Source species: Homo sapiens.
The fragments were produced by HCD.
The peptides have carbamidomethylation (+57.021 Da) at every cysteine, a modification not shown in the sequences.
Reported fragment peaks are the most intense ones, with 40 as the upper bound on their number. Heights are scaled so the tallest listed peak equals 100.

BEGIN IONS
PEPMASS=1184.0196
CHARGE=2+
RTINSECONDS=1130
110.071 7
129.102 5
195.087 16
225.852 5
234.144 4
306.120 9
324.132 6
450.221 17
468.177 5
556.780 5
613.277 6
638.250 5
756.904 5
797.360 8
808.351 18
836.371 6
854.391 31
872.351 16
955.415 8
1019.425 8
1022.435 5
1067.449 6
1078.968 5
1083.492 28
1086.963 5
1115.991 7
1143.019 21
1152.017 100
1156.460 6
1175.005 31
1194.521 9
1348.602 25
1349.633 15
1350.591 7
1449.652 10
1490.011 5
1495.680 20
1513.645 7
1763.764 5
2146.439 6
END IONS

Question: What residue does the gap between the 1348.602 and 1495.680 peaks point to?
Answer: A gap of 147.078 fits phenylalanine (F), residue mass 147.068.

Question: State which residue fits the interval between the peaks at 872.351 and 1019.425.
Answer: The gap is 147.074, which matches phenylalanine (F), residue mass 147.068.

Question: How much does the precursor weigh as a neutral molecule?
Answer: 2366.025 Da, obtained as 2 × (m/z − 1.00728).

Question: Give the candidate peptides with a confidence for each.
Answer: HGESGSM[+15.9949]AVFHQTQGPSYSESK
Posterior probability: 99%
Lower-ranked matches: -

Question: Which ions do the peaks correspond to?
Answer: 110.071 -> imm H, 129.102 -> y1-H2O, 195.087 -> b2, 234.144 -> y2, 306.120 -> b3-H2O, 324.132 -> b3, 450.221 -> y4, 468.177 -> b5, 613.277 -> y5, 638.250 -> b7-CH4SO, 797.360 -> y7, 808.351 -> b9-CH4SO, 836.371 -> y8-H2O, 854.391 -> y8, 872.351 -> b9, 1019.425 -> b10, 1067.449 -> b20^2, 1083.492 -> y10, 1086.963 -> y20^2, 1152.017 -> precursor-CH4SO^2, 1175.005 -> precursor-H2O^2, 1194.521 -> y11-NH3, 1348.602 -> y12, 1449.652 -> b14-CH4SO, 1495.680 -> y13, 1513.645 -> b14